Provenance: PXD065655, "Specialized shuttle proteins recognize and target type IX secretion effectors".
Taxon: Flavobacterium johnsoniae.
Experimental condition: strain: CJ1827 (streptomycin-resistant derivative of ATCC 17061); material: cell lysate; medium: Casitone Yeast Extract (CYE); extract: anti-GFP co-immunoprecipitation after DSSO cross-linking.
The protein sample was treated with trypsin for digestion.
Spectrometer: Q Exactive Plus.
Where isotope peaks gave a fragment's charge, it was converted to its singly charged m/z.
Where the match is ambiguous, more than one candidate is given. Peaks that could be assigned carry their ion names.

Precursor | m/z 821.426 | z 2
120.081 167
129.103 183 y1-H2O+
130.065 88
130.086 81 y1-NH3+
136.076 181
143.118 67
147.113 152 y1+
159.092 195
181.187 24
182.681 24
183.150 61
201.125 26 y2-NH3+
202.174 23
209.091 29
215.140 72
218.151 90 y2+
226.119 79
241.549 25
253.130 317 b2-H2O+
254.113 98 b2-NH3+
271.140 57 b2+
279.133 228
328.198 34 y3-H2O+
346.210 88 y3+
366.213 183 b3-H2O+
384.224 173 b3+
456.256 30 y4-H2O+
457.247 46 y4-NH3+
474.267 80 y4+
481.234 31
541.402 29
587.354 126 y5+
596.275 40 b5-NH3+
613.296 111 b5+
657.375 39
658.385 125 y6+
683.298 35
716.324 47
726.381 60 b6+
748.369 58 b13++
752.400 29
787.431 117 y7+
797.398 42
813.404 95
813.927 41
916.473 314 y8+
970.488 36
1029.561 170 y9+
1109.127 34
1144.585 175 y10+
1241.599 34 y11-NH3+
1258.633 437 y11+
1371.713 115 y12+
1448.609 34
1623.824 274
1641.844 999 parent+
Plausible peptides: {"(+27.99)-NKLNDLEEALQQAK": "90%"}
Modifications: formylation on the N-terminus
Elemental formula: C69H116N20O26
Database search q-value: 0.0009
From protein: Keratin, type II cytoskeletal 2 epidermal (KRT2, P35908)
Position in protein: 440-453
Species: Homo sapiens
Observed mass: 1640.837 Da
Residues the ladder does not order: N1-K2